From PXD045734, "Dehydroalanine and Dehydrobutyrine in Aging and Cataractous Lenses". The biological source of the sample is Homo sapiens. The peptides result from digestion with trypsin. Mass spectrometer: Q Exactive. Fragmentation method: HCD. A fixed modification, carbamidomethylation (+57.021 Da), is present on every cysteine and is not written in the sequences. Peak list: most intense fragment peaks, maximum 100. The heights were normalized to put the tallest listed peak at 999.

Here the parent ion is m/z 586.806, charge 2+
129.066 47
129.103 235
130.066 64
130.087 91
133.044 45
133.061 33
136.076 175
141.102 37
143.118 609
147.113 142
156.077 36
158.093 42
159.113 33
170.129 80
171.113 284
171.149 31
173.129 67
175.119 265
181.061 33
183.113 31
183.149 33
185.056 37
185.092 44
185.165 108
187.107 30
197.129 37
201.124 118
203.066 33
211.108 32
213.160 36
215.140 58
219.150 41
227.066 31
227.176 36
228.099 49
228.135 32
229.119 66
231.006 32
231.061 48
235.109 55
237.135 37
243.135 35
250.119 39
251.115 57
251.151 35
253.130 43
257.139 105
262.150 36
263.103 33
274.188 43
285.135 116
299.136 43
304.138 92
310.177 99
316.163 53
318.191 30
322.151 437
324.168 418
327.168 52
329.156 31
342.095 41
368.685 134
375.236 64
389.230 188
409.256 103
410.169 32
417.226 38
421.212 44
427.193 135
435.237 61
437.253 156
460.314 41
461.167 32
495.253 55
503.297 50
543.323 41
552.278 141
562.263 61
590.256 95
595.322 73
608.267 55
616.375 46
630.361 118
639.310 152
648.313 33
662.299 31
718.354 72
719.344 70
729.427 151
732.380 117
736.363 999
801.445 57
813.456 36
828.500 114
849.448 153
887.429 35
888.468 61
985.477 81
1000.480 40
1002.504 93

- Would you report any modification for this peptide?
  Yes, it bears oxidation on H3.

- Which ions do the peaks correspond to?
  736.36: y7
143.12: a2
324.17: b3
171.11: b2
129.10: y1-H2O
136.08: imm Y
437.25: b4
849.45: y8
639.31: y6
147.11: y1
552.28: y5
427.19: internal-PSGGQ
368.69: y7²⁺
409.26: a4
310.18: y2
590.26: internal-PSGGQY
1002.50: y9
130.09: y1-NH3
985.48: y9-NH3
718.35: y7-H2O
719.34: y7-NH3
495.25: y4
185.09: internal-PS
421.21: y3-NH3
253.13: internal-VH(ox)
299.14: internal-PSGG

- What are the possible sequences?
  AVH(ox)LPSGGQYK
ID confidence: 0.90

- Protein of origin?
  Gamma-crystallin S (CRYGS, P22914), residues 85 to 95.

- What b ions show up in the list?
  b2, b3 and b4.

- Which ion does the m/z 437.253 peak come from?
  Assignment for m/z 437.253: b4, i.e. the first 4 residues (AVHL), charge 1+.

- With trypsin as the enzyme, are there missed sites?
  None were missed.